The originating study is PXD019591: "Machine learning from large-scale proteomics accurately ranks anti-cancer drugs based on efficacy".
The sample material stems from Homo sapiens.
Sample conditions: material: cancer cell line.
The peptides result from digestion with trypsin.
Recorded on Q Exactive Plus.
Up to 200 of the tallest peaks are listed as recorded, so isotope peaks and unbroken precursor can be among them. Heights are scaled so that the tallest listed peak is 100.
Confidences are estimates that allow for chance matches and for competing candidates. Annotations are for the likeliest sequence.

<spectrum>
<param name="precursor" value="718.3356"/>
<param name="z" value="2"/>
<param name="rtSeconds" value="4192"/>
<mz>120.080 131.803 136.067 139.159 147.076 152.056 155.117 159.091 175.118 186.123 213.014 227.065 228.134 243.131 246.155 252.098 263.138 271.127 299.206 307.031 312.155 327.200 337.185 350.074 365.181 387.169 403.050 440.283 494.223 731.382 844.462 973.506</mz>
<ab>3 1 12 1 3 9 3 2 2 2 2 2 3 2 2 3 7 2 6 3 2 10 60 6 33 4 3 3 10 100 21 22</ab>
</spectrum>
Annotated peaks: no assignments
Leading candidate: no peptide assigned